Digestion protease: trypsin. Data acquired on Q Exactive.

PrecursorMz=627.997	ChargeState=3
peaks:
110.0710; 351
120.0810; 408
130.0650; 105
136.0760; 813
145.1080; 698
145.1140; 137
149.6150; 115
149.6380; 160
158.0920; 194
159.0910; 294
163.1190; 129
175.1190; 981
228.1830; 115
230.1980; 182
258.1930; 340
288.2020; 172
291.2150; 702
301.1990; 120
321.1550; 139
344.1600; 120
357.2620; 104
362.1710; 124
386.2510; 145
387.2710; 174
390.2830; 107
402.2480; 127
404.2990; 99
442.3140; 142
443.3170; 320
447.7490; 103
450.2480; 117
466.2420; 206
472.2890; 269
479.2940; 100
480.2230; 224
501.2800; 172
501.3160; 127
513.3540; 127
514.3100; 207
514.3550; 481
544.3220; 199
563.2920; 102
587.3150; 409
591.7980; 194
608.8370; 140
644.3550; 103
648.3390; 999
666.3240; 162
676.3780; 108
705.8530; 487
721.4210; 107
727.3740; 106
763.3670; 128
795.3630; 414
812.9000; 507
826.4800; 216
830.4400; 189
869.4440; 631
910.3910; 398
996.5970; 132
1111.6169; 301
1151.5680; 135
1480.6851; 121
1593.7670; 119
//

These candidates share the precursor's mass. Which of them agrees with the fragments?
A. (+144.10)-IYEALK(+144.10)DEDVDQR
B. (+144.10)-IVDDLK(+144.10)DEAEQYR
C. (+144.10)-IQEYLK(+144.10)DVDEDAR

Answer: B, (+144.10)-IVDDLK(+144.10)DEAEQYR. Matching b and y ions: 3 for A, 16 for B and 4 for C.

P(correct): 99%
Fragment assignments: 136.0760 -> imm. Y | 145.1080 -> whole tag | 158.0920 -> y1-NH3 | 175.1190 -> y1 | 230.1980 -> a1 | 258.1930 -> b1 | 321.1550 -> y2-NH3 | 357.2620 -> b2 | 466.2420 -> y3 | 472.2890 -> b3 | 501.3160 -> internal-DLK(+144.10) | 587.3150 -> b4 | 591.7980 -> y8^2 | 608.8370 -> b8^2 | 644.3550 -> b9^2 | 648.3390 -> y9^2 | 666.3240 -> y5 | 705.8530 -> y10^2 | 763.3670 -> y11^2 | 795.3630 -> y6 | 812.9000 -> y12^2 | 910.3910 -> y7